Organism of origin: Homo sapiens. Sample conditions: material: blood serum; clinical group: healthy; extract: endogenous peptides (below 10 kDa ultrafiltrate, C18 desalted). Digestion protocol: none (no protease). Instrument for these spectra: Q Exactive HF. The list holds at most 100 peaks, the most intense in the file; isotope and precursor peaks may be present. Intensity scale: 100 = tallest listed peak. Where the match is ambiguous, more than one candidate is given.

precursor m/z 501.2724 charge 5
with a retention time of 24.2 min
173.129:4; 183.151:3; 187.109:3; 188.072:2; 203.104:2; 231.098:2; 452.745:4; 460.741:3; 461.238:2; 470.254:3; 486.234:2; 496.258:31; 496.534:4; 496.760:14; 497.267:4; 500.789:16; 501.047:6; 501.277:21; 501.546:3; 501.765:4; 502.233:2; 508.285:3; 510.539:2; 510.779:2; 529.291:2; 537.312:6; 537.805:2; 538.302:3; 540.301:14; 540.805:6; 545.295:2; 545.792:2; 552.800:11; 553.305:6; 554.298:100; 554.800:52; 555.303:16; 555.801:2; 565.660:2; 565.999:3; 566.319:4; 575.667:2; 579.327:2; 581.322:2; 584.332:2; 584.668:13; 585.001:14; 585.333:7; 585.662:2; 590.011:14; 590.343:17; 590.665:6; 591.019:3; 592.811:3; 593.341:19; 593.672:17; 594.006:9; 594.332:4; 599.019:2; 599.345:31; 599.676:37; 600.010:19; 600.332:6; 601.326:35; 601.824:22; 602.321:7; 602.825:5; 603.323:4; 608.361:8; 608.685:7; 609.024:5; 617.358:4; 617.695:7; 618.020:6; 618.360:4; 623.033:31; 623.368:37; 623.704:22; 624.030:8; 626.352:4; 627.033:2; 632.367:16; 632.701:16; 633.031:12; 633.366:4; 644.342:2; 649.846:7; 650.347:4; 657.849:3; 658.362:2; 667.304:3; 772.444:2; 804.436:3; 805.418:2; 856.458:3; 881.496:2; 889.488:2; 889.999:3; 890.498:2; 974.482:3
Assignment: REEAPSLRPAPPPISGGGYRARPA [fairly confident, 90%]
Monoisotopic mass: 2501.3251 Da
Precursor error: +0.2 ppm
Intensity explained: 36%
Backbone bonds with an ion: 9 of 23
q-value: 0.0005
Protein match: Fibrinogen beta chain (FGB, P02675)
Protein's organism: Homo sapiens
Neutral mass: 2501.326 Da
Matched peaks: y2 (187.109), y9++ (452.745), y10++ (496.258), y11++ (552.800), y12++ (601.326), y13++ (649.846), b4 (486.234), b8++ (470.254), b10++ (554.298), y10-NH3 (974.482), y12-NH3++ (592.811), b10-H2O++ (545.295), y10++ M+1 (496.760), b10-H2O++ M+1 (545.792), y11++ M+1 (553.305), b10++ M+1 (554.800), b10++ M+2 (555.303), b10++ M+3 (555.801), y12++ M+1 (601.824), y12++ M+2 (602.321), y12++ M+3 (602.825), y13++ M+1 (650.347)